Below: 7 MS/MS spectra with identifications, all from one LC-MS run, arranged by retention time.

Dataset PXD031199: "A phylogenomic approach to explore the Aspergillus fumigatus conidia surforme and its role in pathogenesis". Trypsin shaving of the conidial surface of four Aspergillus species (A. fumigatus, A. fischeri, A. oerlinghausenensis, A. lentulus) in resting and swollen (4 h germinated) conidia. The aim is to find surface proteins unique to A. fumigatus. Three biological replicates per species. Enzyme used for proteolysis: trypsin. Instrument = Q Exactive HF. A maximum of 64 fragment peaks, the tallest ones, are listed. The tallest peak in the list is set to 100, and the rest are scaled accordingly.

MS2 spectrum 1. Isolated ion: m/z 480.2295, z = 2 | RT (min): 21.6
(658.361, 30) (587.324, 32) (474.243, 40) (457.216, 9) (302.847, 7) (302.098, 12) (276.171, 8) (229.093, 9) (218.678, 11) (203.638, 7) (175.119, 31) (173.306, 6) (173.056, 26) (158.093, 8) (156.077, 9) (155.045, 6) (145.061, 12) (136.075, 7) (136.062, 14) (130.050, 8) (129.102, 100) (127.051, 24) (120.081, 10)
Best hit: GDEAINNAR - almost certain, 99%
Cleavages seen: 5 of 8
Fragment annotation: a(2) = 145.06, b(2)-H2O = 155.05, y(1)-NH3 = 158.09, b(2) = 173.06, y(1) = 175.12, NN internal = 229.09, b(3) = 302.10, y(4)-NH3 = 457.22, y(4) = 474.24, y(5) = 587.32, y(6) = 658.36

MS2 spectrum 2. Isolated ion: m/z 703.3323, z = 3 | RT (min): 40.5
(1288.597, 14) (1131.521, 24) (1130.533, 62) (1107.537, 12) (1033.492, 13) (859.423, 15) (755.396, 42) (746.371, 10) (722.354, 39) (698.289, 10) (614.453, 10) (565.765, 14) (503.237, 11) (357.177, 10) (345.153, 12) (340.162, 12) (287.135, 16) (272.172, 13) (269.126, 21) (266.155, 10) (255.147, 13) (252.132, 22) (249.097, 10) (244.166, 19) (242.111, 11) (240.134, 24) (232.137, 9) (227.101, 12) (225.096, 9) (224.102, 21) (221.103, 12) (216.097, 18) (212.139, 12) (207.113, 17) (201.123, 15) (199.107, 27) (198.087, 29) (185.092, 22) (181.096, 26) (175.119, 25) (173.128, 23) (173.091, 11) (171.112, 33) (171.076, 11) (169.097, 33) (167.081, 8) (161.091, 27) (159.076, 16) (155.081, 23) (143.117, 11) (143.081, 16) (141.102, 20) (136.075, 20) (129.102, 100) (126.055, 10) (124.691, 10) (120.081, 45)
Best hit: TSPTASFQSAPSSHGGSAFAGR - highly likely, 90%
Cleavages seen: 7 of 21
Fragment annotation: imm F = 120.08, a(2) = 161.09, b(2)-H2O = 171.08, y(1) = 175.12, GSA-H2O internal = 198.09, GSA internal = 216.10, y(2) = 232.14, QSA-H2O internal = 269.13, QSA internal = 287.14, SPTA internal = 357.18, y(12)^2 = 565.77, y(8) = 722.35, y(9) = 859.42, y(11) = 1033.49, y(12) = 1130.53, y(14) = 1288.60

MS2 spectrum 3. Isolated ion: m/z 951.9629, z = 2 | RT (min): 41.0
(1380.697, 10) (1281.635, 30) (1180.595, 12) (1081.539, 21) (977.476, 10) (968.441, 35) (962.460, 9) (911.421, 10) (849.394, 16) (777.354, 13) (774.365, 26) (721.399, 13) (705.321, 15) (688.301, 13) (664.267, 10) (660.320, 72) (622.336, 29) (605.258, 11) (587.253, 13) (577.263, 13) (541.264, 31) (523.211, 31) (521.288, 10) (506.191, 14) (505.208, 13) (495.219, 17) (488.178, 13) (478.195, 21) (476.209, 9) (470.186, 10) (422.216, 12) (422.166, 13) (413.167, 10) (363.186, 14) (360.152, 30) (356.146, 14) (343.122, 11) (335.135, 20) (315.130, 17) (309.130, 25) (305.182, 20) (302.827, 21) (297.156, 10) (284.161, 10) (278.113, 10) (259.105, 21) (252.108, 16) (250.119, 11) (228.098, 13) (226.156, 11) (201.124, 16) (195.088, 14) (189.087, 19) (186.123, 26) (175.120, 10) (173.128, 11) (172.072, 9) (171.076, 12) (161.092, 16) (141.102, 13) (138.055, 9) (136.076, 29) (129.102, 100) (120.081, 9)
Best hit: TSGNYVTVIGHNPEEGKT - almost certain, 99%
Cleavages seen: 11 of 17
Fragment annotation: imm Y = 136.08, a(2) = 161.09, b(2)-H2O = 171.08, GN internal = 172.07, VT-CO internal = 173.13, GK internal = 186.12, b(2) = 189.09, GH internal = 195.09, VT internal = 201.12, b(3)-H2O = 228.10, NY-CO internal = 250.12, HN internal = 252.11, SGN internal = 259.11, NY internal = 278.11, y(3) = 305.18, GHN internal = 309.13, GNY internal = 335.14, b(4)-NH3 = 343.12, PEE internal = 356.15, b(4) = 360.15, PEEG internal = 413.17, SGNY internal = 422.17, IGHN internal = 422.22, NPEE internal = 470.19, y(9)-NH3^2 = 476.21, a(5) = 495.22, b(5)-H2O = 505.21, b(5)-NH3 = 506.19, b(5) = 523.21, y(10)^2 = 541.26, b(6)-NH3 = 605.26, y(6) = 660.32, b(7)-H2O = 705.32, y(7) = 774.37, y(8) = 911.42, y(9) = 968.44, y(10) = 1081.54, y(11) = 1180.60, y(12) = 1281.64, y(13) = 1380.70

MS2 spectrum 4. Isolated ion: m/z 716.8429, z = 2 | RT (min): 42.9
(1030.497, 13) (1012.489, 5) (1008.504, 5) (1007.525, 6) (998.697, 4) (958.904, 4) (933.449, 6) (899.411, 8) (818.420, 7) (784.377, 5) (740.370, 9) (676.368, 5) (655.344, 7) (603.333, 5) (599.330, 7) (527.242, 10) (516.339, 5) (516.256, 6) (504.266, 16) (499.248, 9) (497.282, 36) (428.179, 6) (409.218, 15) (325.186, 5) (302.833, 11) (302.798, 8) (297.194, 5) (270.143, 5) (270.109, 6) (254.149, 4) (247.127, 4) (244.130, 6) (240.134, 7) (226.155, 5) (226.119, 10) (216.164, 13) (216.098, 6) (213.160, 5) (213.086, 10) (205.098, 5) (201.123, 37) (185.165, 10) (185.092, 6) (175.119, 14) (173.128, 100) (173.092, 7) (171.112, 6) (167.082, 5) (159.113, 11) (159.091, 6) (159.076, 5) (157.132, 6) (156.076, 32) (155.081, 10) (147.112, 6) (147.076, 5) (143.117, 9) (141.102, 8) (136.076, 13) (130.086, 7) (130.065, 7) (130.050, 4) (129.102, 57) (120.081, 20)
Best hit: SLSDPDGSAVKEDL - almost certain, 99%
Cleavages seen: 7 of 13
Fragment annotation: a(2) = 173.13, b(2) = 201.12, GSA internal = 216.10, y(2) = 247.13, PDG internal = 270.11, b(3)-H2O = 270.14, PDGSA internal = 428.18, y(4) = 504.27, PDGSAV internal = 527.24, y(5) = 603.33, y(8) = 818.42, y(9) = 933.45, y(10)-H2O = 1012.49, y(10) = 1030.50

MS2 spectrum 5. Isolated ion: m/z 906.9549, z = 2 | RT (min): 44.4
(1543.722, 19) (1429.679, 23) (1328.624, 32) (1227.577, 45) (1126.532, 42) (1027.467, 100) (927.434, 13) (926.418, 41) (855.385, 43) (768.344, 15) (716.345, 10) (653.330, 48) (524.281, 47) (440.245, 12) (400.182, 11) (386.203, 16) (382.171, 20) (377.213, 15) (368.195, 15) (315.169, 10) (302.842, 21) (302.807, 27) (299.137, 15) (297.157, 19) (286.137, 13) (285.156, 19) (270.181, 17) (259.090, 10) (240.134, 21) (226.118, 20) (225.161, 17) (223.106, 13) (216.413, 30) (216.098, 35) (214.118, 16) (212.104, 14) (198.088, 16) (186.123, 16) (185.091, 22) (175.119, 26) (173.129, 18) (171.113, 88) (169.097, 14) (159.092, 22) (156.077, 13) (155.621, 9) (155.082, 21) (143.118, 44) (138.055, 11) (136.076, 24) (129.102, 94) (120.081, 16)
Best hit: VAVNTTTVTASDEFRTT - almost certain, 99%
Cleavages seen: 13 of 16
Fragment annotation: imm F = 120.08, a(2) = 143.12, b(2) = 171.11, VN-CO internal = 186.12, NT-H2O internal = 198.09, VN internal = 214.12, NT internal = 216.10, b(3) = 270.18, AVN internal = 285.16, y(3) = 377.21, AVNT internal = 386.20, y(4) = 524.28, y(5) = 653.33, y(6) = 768.34, y(7) = 855.39, y(8) = 926.42, y(9) = 1027.47, y(10) = 1126.53, y(11) = 1227.58, y(12) = 1328.62, y(13) = 1429.68, y(14) = 1543.72

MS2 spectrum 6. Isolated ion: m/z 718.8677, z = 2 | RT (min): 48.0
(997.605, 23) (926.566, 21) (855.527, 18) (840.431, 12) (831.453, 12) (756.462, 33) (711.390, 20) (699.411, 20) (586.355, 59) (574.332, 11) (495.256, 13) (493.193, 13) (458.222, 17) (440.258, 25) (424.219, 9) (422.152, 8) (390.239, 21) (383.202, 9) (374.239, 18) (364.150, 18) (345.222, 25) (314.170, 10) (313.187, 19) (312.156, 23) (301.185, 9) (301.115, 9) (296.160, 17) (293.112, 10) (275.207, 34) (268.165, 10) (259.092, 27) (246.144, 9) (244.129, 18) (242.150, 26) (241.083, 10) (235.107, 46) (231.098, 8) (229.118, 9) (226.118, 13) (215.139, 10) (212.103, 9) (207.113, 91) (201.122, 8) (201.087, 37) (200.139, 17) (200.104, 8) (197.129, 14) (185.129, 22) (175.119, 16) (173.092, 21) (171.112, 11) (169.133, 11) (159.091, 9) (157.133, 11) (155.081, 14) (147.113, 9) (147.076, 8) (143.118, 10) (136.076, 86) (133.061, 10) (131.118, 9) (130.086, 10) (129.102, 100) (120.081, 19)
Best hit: AYEEIGLDTAKIN - highly likely, 85%
Cleavages seen: 7 of 12
Fragment annotation: y(1) = 133.06, imm Y = 136.08, a(2) = 207.11, y(2)-NH3 = 229.12, b(2) = 235.11, y(2) = 246.14, TAK internal = 301.19, b(3) = 364.15, y(3) = 374.24, YEE internal = 422.15, b(4) = 493.19, y(8) = 831.45

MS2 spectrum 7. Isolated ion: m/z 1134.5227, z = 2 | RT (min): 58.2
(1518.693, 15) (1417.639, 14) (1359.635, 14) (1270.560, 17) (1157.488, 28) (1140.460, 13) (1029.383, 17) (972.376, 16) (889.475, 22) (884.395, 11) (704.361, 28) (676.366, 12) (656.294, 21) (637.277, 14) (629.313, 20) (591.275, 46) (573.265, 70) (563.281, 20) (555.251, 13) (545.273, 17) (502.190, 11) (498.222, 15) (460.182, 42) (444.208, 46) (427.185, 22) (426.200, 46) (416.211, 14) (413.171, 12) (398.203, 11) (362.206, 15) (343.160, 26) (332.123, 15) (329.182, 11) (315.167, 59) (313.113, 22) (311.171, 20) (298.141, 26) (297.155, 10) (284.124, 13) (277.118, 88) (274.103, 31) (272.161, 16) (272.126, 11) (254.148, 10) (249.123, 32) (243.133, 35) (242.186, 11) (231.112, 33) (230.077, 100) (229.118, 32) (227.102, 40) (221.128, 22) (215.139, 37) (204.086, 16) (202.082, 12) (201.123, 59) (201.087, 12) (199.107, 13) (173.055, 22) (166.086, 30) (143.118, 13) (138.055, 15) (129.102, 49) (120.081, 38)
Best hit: DGGITFIKGPSGNDGGNSADIEF - highly likely, 90%
Cleavages seen: 8 of 22
Fragment annotation: imm F = 120.08, y(1) = 166.09, b(2) = 173.06, a(3) = 202.08, b(3) = 230.08, GIT-H2O internal = 254.15, GIT internal = 272.16, SAD internal = 274.10, y(2)-H2O = 277.12, a(4) = 315.17, GGIT internal = 329.18, b(4) = 343.16, ITF internal = 362.21, a(5) = 416.21, b(5)-H2O = 426.20, b(5) = 444.21, a(6) = 563.28, b(6)-H2O = 573.27, b(6) = 591.28, a(7) = 676.37, b(7) = 704.36, b(9) = 889.48